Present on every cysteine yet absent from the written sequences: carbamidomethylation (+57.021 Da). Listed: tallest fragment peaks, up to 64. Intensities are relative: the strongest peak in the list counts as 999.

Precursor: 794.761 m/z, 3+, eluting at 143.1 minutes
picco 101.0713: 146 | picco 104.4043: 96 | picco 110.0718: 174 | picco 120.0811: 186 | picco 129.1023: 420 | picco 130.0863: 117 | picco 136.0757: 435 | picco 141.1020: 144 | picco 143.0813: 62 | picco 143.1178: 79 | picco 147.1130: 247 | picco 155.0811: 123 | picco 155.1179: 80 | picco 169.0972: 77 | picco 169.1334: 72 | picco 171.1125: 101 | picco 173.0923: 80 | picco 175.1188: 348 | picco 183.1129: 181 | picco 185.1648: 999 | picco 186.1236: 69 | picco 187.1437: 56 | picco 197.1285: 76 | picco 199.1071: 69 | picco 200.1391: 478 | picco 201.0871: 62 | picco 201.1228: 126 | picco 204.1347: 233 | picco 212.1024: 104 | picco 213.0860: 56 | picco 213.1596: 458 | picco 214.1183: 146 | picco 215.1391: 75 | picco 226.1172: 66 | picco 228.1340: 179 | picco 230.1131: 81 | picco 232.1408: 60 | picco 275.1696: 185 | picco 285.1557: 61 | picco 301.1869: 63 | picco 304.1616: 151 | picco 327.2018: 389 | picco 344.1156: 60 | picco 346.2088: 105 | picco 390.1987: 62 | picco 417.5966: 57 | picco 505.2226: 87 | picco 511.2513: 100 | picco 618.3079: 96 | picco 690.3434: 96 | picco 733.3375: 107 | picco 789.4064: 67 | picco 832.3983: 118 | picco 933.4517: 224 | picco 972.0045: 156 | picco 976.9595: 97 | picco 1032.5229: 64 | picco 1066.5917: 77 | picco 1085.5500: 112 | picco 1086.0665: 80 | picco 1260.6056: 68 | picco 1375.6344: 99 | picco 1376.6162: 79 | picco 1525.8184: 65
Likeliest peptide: IVNIGSCLAGHTGRPGVALYAAGK
P(correct): 0.90
PTMs: only the fixed ones
Molecular formula: C104H172N32O30S
Monoisotopic mass: 2381.2638 Da
Matched intensity: 46%
Cleavages seen: 8 of 23
Protein: KR domain protein (L490_3963, A0ABR4RB85)
Taxon: Bordetella bronchiseptica
Measured neutral mass: 2381.261 Da
Stretches of unproven order: I1-V2, G5-L8, A9-Y20
Peak identities:
185.1648: a(2)
213.1596: b(2)
136.0757: Y immonium
129.1023: y(1)-H2O
327.2018: b(3)
147.1130: y(1)
204.1347: y(2)
275.1696: y(3)
228.1340: internal GVA
110.0718: H immonium
972.0045: y(20)²⁺
130.0863: y(1)-NH3
1085.5500: y(22)²⁺
346.2088: y(4)
186.1236: y(2)-H2O
1525.8184: y(16)
285.1557: internal NIG

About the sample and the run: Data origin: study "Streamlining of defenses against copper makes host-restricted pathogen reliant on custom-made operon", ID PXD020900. Material from Bordetella bronchiseptica was analysed. Conditions of this sample: material: cells; medium: Stainer-Scholte medium. Digestion: trypsin. Spectra were acquired on Q Exactive.